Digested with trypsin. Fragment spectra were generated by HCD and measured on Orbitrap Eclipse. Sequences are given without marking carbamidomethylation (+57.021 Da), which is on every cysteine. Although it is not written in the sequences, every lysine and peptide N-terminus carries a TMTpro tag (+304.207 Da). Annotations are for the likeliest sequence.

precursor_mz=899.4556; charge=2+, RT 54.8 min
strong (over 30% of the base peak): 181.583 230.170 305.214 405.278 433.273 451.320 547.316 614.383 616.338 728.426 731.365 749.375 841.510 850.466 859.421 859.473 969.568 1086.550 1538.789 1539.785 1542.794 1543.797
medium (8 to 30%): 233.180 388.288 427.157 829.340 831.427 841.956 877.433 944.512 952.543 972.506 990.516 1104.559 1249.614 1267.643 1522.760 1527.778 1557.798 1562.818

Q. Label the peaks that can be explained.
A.
| m/z | ion |
|---|---|
| 451.32 | y_1 +K |
| 614.38 | y_2 +Y |
| 728.43 | y_3 +N |
| 841.51 | y_4 +I |
| 969.57 | y_5 +Q |
| 433.27 | b_1 +Q |
| 547.32 | b_2 +N |
| 829.34 | b_4 +S(ph)D |
| 952.54 | y_5-NH3 |
| 616.34 | b_3-H3PO4 |
| 731.37 | b_4-H3PO4 |
| 859.42 | b_5-H3PO4 |
| 972.51 | b_6-H3PO4 |
| 1086.55 | b_7-H3PO4 |
| 1249.61 | b_8-H3PO4 |
| 405.28 | a_1 |
| 850.47 | p-H3PO4^2+ |
| 305.21 | intact tag |

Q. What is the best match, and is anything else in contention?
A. QNS(ph)DQINYK, probability 99%

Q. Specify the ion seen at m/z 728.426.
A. The ion observed at m/z 728.426 is y_3. It represents the last 3 residues (NYK), charge 1+.

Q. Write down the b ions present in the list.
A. b1, b2 and b4.

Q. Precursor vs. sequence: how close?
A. Computed m/z 899.4550, giving +0.6 ppm error.